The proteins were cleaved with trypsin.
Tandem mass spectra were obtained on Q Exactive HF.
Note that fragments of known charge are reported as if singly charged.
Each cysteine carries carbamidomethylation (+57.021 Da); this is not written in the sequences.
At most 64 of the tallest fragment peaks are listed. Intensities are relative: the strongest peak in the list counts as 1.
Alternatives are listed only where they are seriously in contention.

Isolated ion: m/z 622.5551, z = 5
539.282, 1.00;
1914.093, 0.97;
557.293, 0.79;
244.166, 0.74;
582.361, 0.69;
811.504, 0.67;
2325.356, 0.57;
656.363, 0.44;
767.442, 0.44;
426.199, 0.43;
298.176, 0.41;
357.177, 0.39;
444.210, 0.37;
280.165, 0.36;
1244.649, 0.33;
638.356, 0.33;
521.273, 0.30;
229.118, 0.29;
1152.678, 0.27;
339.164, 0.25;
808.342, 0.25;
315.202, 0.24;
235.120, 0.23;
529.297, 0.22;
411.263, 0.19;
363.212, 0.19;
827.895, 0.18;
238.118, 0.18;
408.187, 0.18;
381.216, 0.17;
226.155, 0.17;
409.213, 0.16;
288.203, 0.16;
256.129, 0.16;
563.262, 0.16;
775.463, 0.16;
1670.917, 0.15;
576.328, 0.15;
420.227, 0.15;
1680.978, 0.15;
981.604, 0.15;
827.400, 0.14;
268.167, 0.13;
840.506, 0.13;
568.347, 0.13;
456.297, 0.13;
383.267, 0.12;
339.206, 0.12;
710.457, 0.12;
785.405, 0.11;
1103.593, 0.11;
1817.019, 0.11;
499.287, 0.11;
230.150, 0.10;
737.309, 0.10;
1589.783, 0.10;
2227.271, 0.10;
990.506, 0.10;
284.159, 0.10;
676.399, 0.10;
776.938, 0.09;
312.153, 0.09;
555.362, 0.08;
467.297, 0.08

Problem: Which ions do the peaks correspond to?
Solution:
244.166	y(2)
315.202	y(3)
582.361	y(6)
710.457	y(7)
811.504	y(8)
981.604	y(10)
1152.678	y(12)
1914.093	y(20)
676.399	y(21)+++
256.129	b(3)
357.177	b(4)
444.210	b(5)
557.293	b(6)
656.363	b(7)
785.405	b(8)
226.155	y(2)-H2O
298.176	y(3)-NH3
767.442	y(17)-H2O++
238.118	b(3)-H2O
339.164	b(4)-H2O
426.199	b(5)-H2O
539.282	b(6)-H2O
638.356	b(7)-H2O
529.297	a(6)
229.118	VE internal
230.150	TK internal
235.120	PH internal
268.167	PAV internal
363.212	PHK internal
411.263	PTVL internal
576.328	PHKGGV internal

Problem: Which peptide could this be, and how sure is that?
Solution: PSATSIVEPTVLPHKGGVSVGNGITKPAVAPK 98%

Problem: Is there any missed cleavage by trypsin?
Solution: Yes, 1; the enzyme did not cut after K15.

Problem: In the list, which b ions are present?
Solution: b3, b4, b5, b6, b7 and b8.

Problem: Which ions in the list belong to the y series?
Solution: y2, y3, y6, y7, y8, y10, y12, y20 and y21.

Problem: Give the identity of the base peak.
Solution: That's b(6)-H2O at m/z 539.282, in other words the first 6 residues (PSATSI), charge 1+ after loss of water.